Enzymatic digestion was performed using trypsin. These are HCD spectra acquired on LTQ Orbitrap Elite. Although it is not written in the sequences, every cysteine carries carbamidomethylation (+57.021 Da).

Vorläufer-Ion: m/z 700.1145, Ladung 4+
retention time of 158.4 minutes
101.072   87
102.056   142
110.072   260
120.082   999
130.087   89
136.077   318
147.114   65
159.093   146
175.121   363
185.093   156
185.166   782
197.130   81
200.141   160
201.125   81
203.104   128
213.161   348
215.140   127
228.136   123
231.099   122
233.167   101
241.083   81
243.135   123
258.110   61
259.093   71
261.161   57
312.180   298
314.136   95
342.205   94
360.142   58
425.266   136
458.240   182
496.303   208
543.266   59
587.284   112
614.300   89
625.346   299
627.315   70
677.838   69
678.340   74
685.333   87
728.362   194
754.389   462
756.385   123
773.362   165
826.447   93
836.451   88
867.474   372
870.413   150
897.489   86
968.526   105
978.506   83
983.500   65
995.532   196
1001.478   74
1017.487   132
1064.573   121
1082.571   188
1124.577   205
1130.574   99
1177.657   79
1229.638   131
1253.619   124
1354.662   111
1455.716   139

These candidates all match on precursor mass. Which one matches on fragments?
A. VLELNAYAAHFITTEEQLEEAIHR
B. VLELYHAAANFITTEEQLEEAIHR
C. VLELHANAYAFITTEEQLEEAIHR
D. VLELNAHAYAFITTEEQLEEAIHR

VLELYHAAANFITTEEQLEEAIHR, labeled B. How many b and y ions match? 19 for A, 22 for B, 19 for C and 19 for D.

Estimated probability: 0.99
Fragment annotation: 101.07 -> immonium Q, 102.06 -> immonium E, 110.07 -> immonium H, 120.08 -> immonium F, 136.08 -> immonium Y, 175.12 -> y1, 185.09 -> internal-TT-H2O, 185.17 -> a2, 197.13 -> internal-IT-H2O, 203.10 -> internal-TT, 213.16 -> b2, 215.14 -> internal-IT, 231.10 -> internal-TE, 233.17 -> internal-FI-CO, 241.08 -> internal-EE-H2O, 243.14 -> internal-LE, 258.11 -> internal-EQ, 259.09 -> internal-EE, 261.16 -> internal-FI, 312.18 -> y2, 342.21 -> b3, 360.14 -> internal-TEE, 425.27 -> y3, 496.30 -> y4, 625.35 -> y5, 627.32 -> y10^2, 677.84 -> y11^2, 678.34 -> y11^2 iso1, 728.36 -> y12^2, 754.39 -> y6, 826.45 -> b7, 867.47 -> y7, 897.49 -> b8, 968.53 -> b9, 978.51 -> y8-NH3, 995.53 -> y8, 1082.57 -> b10, 1124.58 -> y9, 1229.64 -> b11, 1253.62 -> y10, 1354.66 -> y11, 1455.72 -> y12